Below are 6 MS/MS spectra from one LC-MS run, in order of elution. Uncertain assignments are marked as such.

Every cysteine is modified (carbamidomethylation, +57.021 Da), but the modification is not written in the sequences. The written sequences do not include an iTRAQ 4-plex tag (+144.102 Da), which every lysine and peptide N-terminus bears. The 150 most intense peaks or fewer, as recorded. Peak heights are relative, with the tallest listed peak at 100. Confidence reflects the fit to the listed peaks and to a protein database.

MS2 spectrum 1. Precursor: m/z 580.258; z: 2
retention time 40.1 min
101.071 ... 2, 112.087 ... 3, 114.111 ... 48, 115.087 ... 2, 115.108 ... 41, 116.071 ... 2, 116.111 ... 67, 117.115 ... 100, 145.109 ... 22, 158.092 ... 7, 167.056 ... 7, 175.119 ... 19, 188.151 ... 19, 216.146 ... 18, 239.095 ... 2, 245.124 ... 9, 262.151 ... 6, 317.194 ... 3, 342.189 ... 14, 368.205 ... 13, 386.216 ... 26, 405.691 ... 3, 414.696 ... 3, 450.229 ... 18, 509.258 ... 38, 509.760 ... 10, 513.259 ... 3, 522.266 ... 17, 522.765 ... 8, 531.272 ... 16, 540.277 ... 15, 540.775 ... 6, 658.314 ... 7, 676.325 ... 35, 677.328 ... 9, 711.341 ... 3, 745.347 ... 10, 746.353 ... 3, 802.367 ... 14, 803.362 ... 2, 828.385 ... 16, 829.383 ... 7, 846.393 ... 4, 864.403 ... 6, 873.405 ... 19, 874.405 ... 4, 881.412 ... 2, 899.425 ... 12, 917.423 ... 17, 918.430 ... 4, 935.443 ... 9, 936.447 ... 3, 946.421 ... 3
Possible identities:
1. ATS(+79.97)PESTSR	confident, 99%
Modified residues: phosphorylation on S3
Elemental formula: C40[13C]3H75N13[15N]O21P
Theoretical neutral mass: 1158.5040 Da
Protein's organism: Mus musculus
Precursor neutral mass: 1158.501 Da
Peak identities: 175.119 -> y1; 262.151 -> y2; 450.229 -> y4; 676.325 -> y6; 216.146 -> b1; 317.194 -> b2; 158.092 -> y1-NH3; 245.124 -> y2-NH3; 658.314 -> y6-H2O; 745.347 -> y7-H3PO4; 846.393 -> y8-H3PO4; 386.216 -> b3-H3PO4; 188.151 -> a1; 531.272 -> precursor-H3PO4 2+; 112.087 -> immonium R-NH3; 145.109 -> cleaved tag; 114.111 -> reporter ion; 115.108 -> reporter ion; 116.111 -> reporter ion; 117.115 -> reporter ion; 677.328 -> y6 13C; 746.353 -> y7-H3PO4 13C

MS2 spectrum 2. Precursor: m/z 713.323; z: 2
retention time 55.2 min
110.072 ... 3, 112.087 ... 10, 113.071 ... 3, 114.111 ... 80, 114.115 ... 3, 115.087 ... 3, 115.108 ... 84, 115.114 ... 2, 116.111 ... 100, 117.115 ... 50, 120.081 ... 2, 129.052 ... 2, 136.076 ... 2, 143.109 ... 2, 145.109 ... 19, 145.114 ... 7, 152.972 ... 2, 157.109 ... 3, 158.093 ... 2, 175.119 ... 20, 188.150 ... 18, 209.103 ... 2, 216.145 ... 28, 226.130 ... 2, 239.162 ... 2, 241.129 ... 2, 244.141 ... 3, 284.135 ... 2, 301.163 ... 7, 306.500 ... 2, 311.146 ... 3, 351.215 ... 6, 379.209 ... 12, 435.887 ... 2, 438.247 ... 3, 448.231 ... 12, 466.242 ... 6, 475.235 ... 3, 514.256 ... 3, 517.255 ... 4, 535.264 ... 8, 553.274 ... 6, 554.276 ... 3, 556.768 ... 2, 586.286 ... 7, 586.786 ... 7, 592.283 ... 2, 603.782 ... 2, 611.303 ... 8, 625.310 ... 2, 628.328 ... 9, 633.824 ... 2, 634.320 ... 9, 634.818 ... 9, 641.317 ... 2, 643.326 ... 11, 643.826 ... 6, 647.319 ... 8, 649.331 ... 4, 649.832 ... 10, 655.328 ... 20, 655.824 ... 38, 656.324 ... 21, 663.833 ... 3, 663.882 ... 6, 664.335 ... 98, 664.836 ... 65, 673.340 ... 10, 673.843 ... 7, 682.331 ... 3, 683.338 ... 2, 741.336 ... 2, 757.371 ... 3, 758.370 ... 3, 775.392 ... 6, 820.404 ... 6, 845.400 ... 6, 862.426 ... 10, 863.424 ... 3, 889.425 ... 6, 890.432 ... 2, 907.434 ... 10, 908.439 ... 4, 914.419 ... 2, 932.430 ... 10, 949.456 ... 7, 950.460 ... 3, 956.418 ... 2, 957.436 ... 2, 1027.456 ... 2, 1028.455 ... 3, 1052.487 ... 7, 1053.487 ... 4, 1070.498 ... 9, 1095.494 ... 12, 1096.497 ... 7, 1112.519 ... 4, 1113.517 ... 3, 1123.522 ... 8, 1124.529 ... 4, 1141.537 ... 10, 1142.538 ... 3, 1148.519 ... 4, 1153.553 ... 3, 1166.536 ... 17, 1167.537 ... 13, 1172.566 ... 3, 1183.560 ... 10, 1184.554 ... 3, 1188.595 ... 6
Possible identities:
1. AYSSFGGGRGS(+79.97)R	confident, 99%
Modified residues: phosphorylation on S11
Elemental formula: C54[13C]3H89N19[15N]O21P
Theoretical neutral mass: 1424.6320 Da
Precursor neutral mass: 1424.631 Da
Peak identities: 175.119 -> y1; 216.145 -> b1; 379.209 -> b2; 466.242 -> b3; 553.274 -> b4; 757.371 -> b6; 514.256 -> b9 2+; 157.109 -> y1-H2O; 158.093 -> y1-NH3; 244.141 -> y2-H3PO4; 301.163 -> y3-H3PO4; 628.328 -> y7-H3PO4; 775.392 -> y8-H3PO4; 862.426 -> y9-H3PO4; 949.456 -> y10-H3PO4; 475.235 -> y10-H3PO4 2+; 1112.519 -> y11-H3PO4; 556.768 -> y11-H3PO4 2+; 448.231 -> b3-H2O; 535.264 -> b4-H2O; 682.331 -> b5-H2O; 1153.553 -> b11-H3PO4; 188.150 -> a1; 351.215 -> a2; 438.247 -> a3; 664.335 -> precursor-H3PO4 2+; 112.087 -> immonium R-NH3; 120.081 -> immonium F; 136.076 -> immonium Y; 145.109 -> cleaved tag; 114.111 -> reporter ion; 114.115 -> reporter ion; 115.108 -> reporter ion; 115.114 -> reporter ion; 116.111 -> reporter ion; 117.115 -> reporter ion; 554.276 -> b4 13C; 664.836 -> precursor-H3PO4 2+ 13C; 683.338 -> b5-H2O 13C; 863.424 -> y9-H3PO4 13C; 950.460 -> y10-H3PO4 13C; 1113.517 -> y11-H3PO4 13C

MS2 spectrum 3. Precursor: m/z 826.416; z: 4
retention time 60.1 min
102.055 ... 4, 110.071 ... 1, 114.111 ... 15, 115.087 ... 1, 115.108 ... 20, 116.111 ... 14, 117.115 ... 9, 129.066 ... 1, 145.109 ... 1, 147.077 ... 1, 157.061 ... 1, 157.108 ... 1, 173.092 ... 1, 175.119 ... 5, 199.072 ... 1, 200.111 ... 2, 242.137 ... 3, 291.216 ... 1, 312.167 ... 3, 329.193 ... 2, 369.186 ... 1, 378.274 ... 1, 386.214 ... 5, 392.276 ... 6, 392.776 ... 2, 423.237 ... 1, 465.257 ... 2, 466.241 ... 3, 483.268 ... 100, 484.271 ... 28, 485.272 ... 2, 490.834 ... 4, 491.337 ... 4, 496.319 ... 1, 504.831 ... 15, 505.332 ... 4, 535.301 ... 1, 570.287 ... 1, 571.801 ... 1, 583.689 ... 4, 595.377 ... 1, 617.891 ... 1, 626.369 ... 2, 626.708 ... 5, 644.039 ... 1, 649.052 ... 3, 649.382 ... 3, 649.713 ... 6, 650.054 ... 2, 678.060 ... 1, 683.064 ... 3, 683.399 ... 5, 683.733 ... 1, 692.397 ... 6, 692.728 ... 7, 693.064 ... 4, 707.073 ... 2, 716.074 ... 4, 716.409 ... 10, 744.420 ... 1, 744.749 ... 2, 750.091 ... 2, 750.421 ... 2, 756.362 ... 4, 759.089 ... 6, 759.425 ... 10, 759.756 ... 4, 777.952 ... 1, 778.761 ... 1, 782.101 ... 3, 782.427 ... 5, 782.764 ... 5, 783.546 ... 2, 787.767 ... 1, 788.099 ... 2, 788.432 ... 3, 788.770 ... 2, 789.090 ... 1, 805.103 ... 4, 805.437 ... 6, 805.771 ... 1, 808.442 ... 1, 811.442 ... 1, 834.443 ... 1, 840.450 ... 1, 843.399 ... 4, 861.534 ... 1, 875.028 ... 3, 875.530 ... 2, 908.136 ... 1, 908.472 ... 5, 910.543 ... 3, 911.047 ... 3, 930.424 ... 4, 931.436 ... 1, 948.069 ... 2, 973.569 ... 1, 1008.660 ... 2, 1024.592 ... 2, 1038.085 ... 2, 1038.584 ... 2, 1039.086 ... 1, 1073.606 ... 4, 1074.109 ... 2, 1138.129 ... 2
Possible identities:
1. RLPKPQPQNKEAGS(+79.97)EAESSSADPGPGR	confident, 99%
Modified residues: phosphorylation on S14
Elemental formula: C127[13C]9H225N41[15N]3O49P
Theoretical neutral mass: 3301.6418 Da
Protein's organism: Mus musculus
Precursor neutral mass: 3301.635 Da
Peak identities: 175.119 -> y1; 329.193 -> y3; 386.214 -> y4; 483.268 -> y5; 242.137 -> y5 2+; 756.362 -> y8; 843.399 -> y9; 930.424 -> y10; 783.546 -> b4; 392.276 -> b4 2+; 1008.660 -> b6; 504.831 -> b6 2+; 875.028 -> b11 2+; 583.689 -> b11 3+; 910.543 -> b12 2+; 626.369 -> b13 3+; 157.108 -> y1-H2O; 312.167 -> y3-NH3; 369.186 -> y4-NH3; 466.241 -> y5-NH3; 496.319 -> b6-NH3 2+; 973.569 -> b14-H3PO4 2+; 1038.085 -> b15-H3PO4 2+; 1073.606 -> b16-H3PO4 2+; 1138.129 -> b17-H3PO4 2+; 129.066 -> AG internal; 102.055 -> immonium E; 145.109 -> cleaved tag; 114.111 -> reporter ion; 115.108 -> reporter ion; 116.111 -> reporter ion; 117.115 -> reporter ion; 392.776 -> b4 2+ 13C; 484.271 -> y5 13C; 485.272 -> y5 13C2; 505.332 -> b6 2+ 13C; 875.530 -> b11 2+ 13C; 911.047 -> b12 2+ 13C; 1038.584 -> b15-H3PO4 2+ 13C; 1039.086 -> b15-H3PO4 2+ 13C2; 1074.109 -> b16-H3PO4 2+ 13C

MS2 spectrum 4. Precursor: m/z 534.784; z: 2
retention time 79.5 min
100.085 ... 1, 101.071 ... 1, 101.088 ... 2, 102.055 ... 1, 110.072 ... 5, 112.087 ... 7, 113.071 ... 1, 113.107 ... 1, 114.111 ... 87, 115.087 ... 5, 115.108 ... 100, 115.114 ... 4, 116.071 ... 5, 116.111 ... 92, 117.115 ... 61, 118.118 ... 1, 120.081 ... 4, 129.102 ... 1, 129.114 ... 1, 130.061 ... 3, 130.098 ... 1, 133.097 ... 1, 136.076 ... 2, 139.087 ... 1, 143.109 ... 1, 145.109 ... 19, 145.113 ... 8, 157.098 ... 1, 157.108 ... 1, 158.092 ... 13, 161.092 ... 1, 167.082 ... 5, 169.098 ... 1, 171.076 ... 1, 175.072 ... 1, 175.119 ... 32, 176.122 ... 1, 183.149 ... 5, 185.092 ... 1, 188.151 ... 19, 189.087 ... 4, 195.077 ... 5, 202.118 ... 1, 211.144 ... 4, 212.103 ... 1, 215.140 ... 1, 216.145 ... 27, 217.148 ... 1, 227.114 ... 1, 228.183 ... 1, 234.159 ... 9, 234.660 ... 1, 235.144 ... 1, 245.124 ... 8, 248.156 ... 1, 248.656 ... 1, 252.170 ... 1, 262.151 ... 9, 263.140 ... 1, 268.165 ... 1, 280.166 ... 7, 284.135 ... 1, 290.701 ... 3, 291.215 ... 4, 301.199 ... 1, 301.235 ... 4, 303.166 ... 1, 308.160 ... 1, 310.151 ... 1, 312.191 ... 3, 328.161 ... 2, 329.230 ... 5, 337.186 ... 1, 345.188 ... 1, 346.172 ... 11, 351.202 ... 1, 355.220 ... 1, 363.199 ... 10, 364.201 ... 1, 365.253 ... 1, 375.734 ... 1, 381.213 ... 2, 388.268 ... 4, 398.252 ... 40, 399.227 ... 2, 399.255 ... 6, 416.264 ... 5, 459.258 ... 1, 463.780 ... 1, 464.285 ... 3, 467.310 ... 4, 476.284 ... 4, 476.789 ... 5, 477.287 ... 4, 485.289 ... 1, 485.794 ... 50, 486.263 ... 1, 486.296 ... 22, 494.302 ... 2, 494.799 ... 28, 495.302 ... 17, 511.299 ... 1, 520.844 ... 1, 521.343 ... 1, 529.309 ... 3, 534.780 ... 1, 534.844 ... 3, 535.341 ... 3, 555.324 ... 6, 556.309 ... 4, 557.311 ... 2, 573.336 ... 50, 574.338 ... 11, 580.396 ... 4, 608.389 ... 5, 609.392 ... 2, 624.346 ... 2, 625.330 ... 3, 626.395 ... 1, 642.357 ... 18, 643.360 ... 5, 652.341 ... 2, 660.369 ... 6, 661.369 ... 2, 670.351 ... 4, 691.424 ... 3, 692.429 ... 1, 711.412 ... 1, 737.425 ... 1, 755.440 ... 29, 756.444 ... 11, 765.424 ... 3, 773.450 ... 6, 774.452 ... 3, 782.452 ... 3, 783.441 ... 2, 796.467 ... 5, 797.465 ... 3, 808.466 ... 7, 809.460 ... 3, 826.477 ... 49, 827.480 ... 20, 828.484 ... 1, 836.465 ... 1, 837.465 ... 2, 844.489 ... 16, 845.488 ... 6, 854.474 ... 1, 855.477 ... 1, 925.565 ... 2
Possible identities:
1. ALS(+79.97)PITSR	confident, 99%
Modified residues: phosphorylation on S3
Elemental formula: C40[13C]3H78N12[15N]O16P
Theoretical neutral mass: 1067.5498 Da
Protein's organism: Mus musculus
Precursor neutral mass: 1067.553 Da
Peak identities: 175.119 -> y1; 262.151 -> y2; 363.199 -> y3; 476.284 -> y4; 573.336 -> y5; 216.145 -> b1; 329.230 -> b2; 157.108 -> y1-H2O; 158.092 -> y1-NH3; 245.124 -> y2-NH3; 345.188 -> y3-H2O; 346.172 -> y3-NH3; 459.258 -> y4-NH3; 555.324 -> y5-H2O; 556.309 -> y5-NH3; 642.357 -> y6-H3PO4; 755.440 -> y7-H3PO4; 398.252 -> b3-H3PO4; 608.389 -> b5-H3PO4; 796.467 -> b7-H3PO4; 188.151 -> a1; 301.235 -> a2; 485.794 -> precursor-H3PO4 2+; 534.780 -> precursor 2+; 161.092 -> TS-CO internal; 171.076 -> TS-H2O internal; 183.149 -> PI-CO internal; 189.087 -> TS internal; 211.144 -> PI internal; 215.140 -> IT internal; 312.191 -> PIT internal; 399.227 -> PITS internal; 112.087 -> immonium R-NH3; 129.114 -> immonium R; 145.109 -> cleaved tag; 114.111 -> reporter ion; 115.108 -> reporter ion; 115.114 -> reporter ion; 116.111 -> reporter ion; 117.115 -> reporter ion; 118.118 -> reporter ion 13C; 176.122 -> y1 13C; 217.148 -> b1 13C; 364.201 -> y3 13C; 399.255 -> b3-H3PO4 13C; 486.296 -> precursor-H3PO4 2+ 13C; 557.311 -> y5-NH3 13C; 574.338 -> y5 13C; 609.392 -> b5-H3PO4 13C; 643.360 -> y6-H3PO4 13C; 756.444 -> y7-H3PO4 13C; 797.465 -> b7-H3PO4 13C

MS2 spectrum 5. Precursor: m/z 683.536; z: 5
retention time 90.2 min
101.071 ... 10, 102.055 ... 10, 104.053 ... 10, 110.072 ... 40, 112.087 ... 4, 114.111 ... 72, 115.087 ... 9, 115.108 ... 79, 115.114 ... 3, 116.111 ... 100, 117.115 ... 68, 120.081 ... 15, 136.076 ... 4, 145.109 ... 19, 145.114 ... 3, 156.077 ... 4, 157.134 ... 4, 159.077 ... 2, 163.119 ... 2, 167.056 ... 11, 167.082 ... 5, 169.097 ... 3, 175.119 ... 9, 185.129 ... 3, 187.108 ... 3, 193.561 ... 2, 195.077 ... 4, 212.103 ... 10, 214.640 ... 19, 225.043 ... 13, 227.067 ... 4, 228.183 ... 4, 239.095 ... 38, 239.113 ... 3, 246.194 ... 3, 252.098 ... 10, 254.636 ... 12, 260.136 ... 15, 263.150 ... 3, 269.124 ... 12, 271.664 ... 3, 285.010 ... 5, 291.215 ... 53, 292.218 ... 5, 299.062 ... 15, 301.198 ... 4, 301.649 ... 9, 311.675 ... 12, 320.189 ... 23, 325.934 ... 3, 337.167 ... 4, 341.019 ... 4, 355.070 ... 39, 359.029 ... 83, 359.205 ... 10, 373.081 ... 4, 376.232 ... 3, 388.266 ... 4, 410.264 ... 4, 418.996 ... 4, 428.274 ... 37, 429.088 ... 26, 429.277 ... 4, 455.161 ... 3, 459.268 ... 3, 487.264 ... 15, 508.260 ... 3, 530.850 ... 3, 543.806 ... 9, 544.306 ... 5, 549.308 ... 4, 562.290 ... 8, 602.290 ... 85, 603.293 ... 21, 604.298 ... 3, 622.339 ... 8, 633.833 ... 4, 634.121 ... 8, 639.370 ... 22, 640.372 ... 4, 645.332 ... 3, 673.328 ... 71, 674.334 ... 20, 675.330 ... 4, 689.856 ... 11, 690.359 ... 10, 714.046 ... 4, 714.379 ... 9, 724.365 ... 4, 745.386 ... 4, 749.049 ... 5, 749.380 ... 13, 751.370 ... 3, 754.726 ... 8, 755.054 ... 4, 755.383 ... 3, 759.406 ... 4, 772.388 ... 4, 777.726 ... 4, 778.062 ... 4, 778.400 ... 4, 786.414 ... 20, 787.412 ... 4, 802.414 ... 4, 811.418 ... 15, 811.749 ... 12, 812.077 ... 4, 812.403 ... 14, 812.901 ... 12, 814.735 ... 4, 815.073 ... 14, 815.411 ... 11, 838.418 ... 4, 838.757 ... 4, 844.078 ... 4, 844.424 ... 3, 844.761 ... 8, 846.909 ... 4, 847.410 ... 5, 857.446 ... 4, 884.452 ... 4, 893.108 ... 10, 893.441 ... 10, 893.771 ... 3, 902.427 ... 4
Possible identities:
1. DVQDAIAQS(+79.97)PEKEAKDYEMNPNHK	leaning, 75%
2. DVQDAIAQSPEKEAKDY(+79.97)EMNPNHK	doubtful, 25%
Localization is not certain.
Protein's organism: Mus musculus
Precursor neutral mass: 3412.644 Da
Peak identities, assuming the first: 291.215 -> y1; 428.274 -> y2; 214.640 -> y2 2+; 271.664 -> y3 2+; 639.370 -> y4; 320.189 -> y4 2+; 884.452 -> y6; 754.726 -> y15 3+; 260.136 -> b1; 359.205 -> b2; 487.264 -> b3; 602.290 -> b4; 673.328 -> b5; 786.414 -> b6; 857.446 -> b7; 844.078 -> b18 3+; 410.264 -> y2-H2O; 263.150 -> y3-NH3 2+; 622.339 -> y4-NH3; 311.675 -> y4-NH3 2+; 459.268 -> a3; 645.332 -> a5; 157.134 -> AI-CO internal; 185.129 -> AI internal; 212.103 -> NP internal; 101.071 -> immonium Q; 102.055 -> immonium E; 104.053 -> immonium M; 110.072 -> immonium H; 136.076 -> immonium Y; 145.109 -> cleaved tag; 114.111 -> reporter ion; 115.108 -> reporter ion; 115.114 -> reporter ion; 116.111 -> reporter ion; 117.115 -> reporter ion; 292.218 -> y1 13C; 429.277 -> y2 13C; 603.293 -> b4 13C; 604.298 -> b4 13C2; 640.372 -> y4 13C; 674.334 -> b5 13C; 755.054 -> y15 3+ 13C; 755.383 -> y15 3+ 13C2; 787.412 -> b6 13C

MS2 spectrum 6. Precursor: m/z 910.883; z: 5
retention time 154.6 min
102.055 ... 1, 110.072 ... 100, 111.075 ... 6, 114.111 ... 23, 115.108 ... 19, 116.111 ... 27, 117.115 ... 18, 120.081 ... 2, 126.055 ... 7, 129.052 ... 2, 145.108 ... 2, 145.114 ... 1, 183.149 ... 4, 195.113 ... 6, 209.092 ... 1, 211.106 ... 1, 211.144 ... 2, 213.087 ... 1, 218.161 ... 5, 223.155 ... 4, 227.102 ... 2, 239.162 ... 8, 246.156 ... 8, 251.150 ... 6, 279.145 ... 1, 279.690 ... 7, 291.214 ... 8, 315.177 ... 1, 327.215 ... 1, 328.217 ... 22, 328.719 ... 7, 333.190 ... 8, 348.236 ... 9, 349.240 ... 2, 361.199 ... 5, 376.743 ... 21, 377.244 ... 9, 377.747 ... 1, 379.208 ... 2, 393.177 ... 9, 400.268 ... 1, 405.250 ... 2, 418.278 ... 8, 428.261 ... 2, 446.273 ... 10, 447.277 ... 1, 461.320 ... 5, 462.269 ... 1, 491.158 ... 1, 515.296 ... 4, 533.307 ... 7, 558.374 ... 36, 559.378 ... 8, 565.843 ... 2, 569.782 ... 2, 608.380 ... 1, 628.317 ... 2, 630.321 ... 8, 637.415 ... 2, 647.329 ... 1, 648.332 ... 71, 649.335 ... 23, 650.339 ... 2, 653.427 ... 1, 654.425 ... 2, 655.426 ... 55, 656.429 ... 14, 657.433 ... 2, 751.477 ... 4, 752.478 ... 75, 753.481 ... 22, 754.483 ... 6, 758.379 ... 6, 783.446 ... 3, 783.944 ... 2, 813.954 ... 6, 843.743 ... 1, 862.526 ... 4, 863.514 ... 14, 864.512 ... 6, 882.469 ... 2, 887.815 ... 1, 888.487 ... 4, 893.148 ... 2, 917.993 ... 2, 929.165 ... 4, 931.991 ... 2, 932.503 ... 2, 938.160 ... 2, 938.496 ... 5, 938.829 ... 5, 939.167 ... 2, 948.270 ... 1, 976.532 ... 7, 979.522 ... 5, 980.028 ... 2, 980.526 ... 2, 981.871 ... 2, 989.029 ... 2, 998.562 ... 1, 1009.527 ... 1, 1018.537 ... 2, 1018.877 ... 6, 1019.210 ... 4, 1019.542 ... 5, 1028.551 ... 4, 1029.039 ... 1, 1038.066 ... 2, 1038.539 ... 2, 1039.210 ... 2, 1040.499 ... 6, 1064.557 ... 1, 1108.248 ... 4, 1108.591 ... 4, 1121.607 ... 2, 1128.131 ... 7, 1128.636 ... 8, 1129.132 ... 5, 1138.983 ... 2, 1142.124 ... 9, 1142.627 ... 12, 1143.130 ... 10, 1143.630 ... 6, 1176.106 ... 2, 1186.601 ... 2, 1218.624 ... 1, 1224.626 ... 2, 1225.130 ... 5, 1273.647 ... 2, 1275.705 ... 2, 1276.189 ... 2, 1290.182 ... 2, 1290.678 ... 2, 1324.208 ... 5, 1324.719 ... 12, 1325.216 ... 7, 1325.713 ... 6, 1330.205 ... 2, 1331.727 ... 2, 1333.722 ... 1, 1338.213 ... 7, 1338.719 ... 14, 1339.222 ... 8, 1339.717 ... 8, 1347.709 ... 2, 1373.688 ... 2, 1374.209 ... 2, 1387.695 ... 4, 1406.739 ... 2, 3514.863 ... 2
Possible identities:
1. TSISDPPESPPLLPPREPVRTPDVFSSS(+79.97)PLHLQPPPLGK	doubtful, 30%
2. TSISDPPES(+79.97)PPLLPPREPVRTPDVFSSSPLHLQPPPLGK	doubtful, 25%
3. TSISDPPESPPLLPPREPVRT(+79.97)PDVFSSSPLHLQPPPLGK	doubtful, 20%
4. TSISDPPESPPLLPPREPVRTPDVFSS(+79.97)SPLHLQPPPLGK	doubtful, 10%
Localization is not certain.
Precursor neutral mass: 4549.379 Da
Peak identities, assuming the first: 291.214 -> y1; 348.236 -> y2; 461.320 -> y3; 558.374 -> y4; 279.690 -> y4 2+; 655.426 -> y5; 328.217 -> y5 2+; 752.478 -> y6; 376.743 -> y6 2+; 565.843 -> y9 2+; 1406.739 -> y37 3+; 246.156 -> b1; 333.190 -> b2; 446.273 -> b3; 533.307 -> b4; 648.332 -> b5; 979.522 -> b17 2+; 1186.601 -> b31 3+; 863.514 -> y7-NH3; 315.177 -> b2-H2O; 428.261 -> b3-H2O; 515.296 -> b4-H2O; 630.321 -> b5-H2O; 1040.499 -> b9-H2O; 218.161 -> a1; 418.278 -> a3; 183.149 -> PL-CO internal; 195.113 -> PP internal; 209.092 -> PE-H2O internal; 211.144 -> PL internal; 213.087 -> DP internal; 223.155 -> LH-CO internal; 227.102 -> PE internal; 251.150 -> LH internal; 379.208 -> HLQ internal; 405.250 -> PPPL internal; 462.269 -> PPPLG internal; 102.055 -> immonium E; 110.072 -> immonium H; 120.081 -> immonium F; 145.108 -> cleaved tag; 114.111 -> reporter ion; 115.108 -> reporter ion; 116.111 -> reporter ion; 117.115 -> reporter ion; 111.075 -> immonium H 13C; 328.719 -> y5 2+ 13C; 349.240 -> y2 13C; 377.244 -> y6 2+ 13C; 377.747 -> y6 2+ 13C2; 447.277 -> b3 13C; 559.378 -> y4 13C; 649.335 -> b5 13C; 650.339 -> b5 13C2; 656.429 -> y5 13C; 657.433 -> y5 13C2; 753.481 -> y6 13C; 754.483 -> y6 13C2; 864.512 -> y7-NH3 13C; 980.028 -> b17 2+ 13C; 980.526 -> b17 2+ 13C2

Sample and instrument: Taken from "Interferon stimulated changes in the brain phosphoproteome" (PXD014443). Source organism: Mus musculus. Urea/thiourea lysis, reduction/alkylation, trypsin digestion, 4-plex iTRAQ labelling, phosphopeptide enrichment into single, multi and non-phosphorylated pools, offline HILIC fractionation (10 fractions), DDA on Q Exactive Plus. Sample conditions: material: primary astrocytes; extract: singly phosphorylated peptides; fraction: 2. Proteolysis: trypsin.